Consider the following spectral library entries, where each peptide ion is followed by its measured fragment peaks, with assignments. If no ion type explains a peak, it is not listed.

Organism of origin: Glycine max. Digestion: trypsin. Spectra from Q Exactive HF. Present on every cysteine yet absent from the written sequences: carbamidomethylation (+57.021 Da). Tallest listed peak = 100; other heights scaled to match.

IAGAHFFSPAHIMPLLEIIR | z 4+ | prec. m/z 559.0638
157.133	21	a2
175.119	66	y1
185.128	17	b2
271.175	10	y2-NH3
306.156	12	internal PAH
401.285	46	y3
530.329	81	y4
568.786	15	b11²⁺
643.414	45	y5
756.504	13	y6
853.544	100	y7
984.588	61	y8
999.498	39	b10
1097.663	18	y9
Conf.: 0.99

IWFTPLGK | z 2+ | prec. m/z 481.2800
70.066	17	immonium P
74.061	1	immonium T
84.081	5	immonium K-NH3
86.097	100	immonium L/I
120.081	9	immonium F
129.102	6	y1-H2O
130.086	2	y1-NH3
147.113	4	y1
159.092	18	immonium W
171.113	2	internal LG
183.149	8	internal PL-CO
186.124	3	y2-H2O
199.108	2	internal TP
204.134	20	y2
211.144	6	internal PL
221.130	1	internal FT-CO
249.124	2	internal FT
268.165	5	internal PLG
272.175	18	a2
300.171	8	b2
306.161	3	internal WF-CO
312.192	2	internal TPL
317.219	4	y3
328.164	3	internal FTP-H2O
334.155	1	internal WF
346.178	2	internal FTP
396.261	4	y4-H2O
414.271	46	y4
497.308	2	y5-H2O
515.319	9	y5
644.373	4	y6-H2O
662.387	14	y6
848.466	4	y7
Conf.: 0.99

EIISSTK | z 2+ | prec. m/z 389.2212
74.061	2	immonium T
84.045	5	immonium E-H2O
84.081	4	immonium K-NH3
86.097	100	immonium L/I
102.055	5	a1
129.102	9	y1-H2O
130.086	5	y1-NH3
147.113	14	y1
173.128	2	internal IS-CO
201.123	3	internal IS
215.139	26	a2
225.123	4	b2-H2O
230.150	4	y2-H2O
243.134	3	b2
248.160	15	y2
268.158	1	y5²⁺
317.181	1	y3-H2O
335.192	12	y3
404.213	4	y4-H2O
422.224	44	y4
517.297	2	y5-H2O
535.308	19	y5
Conf.: 0.99